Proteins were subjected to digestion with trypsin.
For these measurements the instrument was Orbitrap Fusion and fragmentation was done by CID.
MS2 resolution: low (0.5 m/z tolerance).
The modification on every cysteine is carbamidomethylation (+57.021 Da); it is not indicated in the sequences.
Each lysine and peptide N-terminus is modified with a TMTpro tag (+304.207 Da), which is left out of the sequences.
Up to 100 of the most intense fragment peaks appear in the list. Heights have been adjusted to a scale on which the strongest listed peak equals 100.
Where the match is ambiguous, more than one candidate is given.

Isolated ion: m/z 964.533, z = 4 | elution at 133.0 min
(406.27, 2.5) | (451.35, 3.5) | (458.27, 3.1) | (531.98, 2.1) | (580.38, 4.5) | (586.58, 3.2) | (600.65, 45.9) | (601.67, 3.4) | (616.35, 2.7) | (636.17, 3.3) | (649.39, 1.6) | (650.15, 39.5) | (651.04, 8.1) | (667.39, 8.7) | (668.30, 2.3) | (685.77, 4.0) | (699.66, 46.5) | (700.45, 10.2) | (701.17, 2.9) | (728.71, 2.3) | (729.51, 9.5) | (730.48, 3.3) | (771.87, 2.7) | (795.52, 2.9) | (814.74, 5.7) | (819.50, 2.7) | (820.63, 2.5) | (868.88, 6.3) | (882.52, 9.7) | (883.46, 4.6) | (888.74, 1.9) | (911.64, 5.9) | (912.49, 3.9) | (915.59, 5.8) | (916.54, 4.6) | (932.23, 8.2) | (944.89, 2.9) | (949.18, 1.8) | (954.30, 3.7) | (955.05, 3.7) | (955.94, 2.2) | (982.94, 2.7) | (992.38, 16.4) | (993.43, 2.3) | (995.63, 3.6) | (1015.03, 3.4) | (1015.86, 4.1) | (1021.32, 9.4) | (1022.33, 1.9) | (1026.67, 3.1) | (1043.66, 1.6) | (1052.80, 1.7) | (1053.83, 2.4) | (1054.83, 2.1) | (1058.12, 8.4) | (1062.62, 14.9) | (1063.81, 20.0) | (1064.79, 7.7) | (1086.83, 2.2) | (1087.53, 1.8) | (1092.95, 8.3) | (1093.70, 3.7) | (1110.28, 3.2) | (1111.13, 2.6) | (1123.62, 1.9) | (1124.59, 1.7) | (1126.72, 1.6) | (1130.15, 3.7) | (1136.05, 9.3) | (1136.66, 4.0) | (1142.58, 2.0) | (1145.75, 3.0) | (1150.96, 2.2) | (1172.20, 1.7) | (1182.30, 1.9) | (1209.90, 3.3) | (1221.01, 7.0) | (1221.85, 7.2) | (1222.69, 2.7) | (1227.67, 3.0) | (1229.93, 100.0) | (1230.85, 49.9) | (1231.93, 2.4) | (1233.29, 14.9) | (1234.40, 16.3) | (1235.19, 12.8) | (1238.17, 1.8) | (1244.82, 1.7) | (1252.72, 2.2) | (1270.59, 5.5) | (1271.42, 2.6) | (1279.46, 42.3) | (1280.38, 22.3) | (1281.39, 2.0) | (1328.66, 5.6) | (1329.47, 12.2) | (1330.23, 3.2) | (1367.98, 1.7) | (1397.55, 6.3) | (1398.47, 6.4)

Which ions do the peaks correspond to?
{"451.35": "y1 +K", "580.38": "y2 +E", "667.39": "y3 +S", "795.52": "y4 +Q", "882.52": "y5 +S", "995.63": "y6 +L", "1252.72": "y8 +EQ", "1110.28": "y13++", "1145.75": "y14++ +A", "1229.93": "y16++ +PA", "1279.46": "y17++ +V", "932.23": "y19+++ +HV", "406.27": "b1 +T", "616.35": "b3 +PI", "729.51": "b4 +I", "915.59": "b5 +W", "1062.62": "b6 +F", "600.65": "b7++ +H", "650.15": "b8++ +V", "699.66": "b9++ +V", "1021.32": "b21+++", "1063.81": "b22+++ +Q", "1136.05": "b24+++ +SE", "668.30": "y3 iso1", "730.48": "b4 iso1", "883.46": "y5 iso1"}

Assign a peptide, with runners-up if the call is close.
* TPIIWFHVVPAANKEQYEQLSQSEK, almost certain, 99%

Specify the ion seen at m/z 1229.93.
That peak, m/z 1229.93, is y16++: the last 16 residues (PAANKEQYEQLSQSEK), charge 2+.

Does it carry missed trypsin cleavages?
Count: 1. Location: after K14.